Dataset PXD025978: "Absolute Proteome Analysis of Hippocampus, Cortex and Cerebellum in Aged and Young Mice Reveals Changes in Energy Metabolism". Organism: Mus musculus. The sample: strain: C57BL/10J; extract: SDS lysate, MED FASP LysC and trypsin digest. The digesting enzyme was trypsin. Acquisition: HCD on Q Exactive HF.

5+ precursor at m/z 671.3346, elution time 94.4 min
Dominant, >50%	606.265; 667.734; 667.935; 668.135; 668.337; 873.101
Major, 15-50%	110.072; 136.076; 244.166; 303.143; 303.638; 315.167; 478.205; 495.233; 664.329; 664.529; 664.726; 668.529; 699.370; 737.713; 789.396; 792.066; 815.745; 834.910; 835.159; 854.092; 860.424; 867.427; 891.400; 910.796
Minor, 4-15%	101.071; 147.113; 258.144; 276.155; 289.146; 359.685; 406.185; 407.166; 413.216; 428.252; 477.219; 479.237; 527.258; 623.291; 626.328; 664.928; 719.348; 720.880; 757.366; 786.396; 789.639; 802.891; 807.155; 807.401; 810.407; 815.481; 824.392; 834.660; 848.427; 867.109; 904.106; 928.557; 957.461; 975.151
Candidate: QASHAQLGDAYDQEIRELRATLEMVNHEK
How sure: 99%
Mods: none
Molecular formula: C141H226N44O49S
Theoretical neutral mass: 3351.6266 Da
Error: +3.0 ppm
Intensity explained: 68%
Bond coverage: 15 of 28
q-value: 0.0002
Source protein: Neurofilament medium polypeptide (Nefm, P08553)
Residues: 138-166
Observed mass: 3351.637 Da
Order not fixed by the main ion series: Q1-A5, Q13-E17, L18-E23
Matched peaks: 101.071 = a1, 110.072 = immonium H, 136.076 = immonium Y, 147.113 = y1, 258.144 = y2-H2O, 276.155 = y2, 303.143 = b6-H2O^2+, 303.638 = b6-NH3^2+, 359.685 = b7-H2O^2+, 406.185 = b4-H2O, 407.166 = b4-NH3, 413.216 = y3, 477.219 = b5-H2O, 478.205 = b5-NH3, 495.233 = b5, 527.258 = y4, 606.265 = b6-NH3, 623.291 = b6, 626.328 = y5, 667.734 = prec-H2O^5+, 667.935 = prec-NH3^5+, 668.135 = prec-NH3^5+ M+1, 668.337 = prec-NH3^5+ M+2, 699.370 = y17^3+, 719.348 = b7-NH3, 720.880 = y12^2+, 737.713 = y18^3+, 757.366 = y6, 792.066 = y19^3+, 815.745 = y20^3+, 854.092 = y21^3+, 873.101 = y22^3+, 891.400 = b9-NH3, 910.796 = y23^3+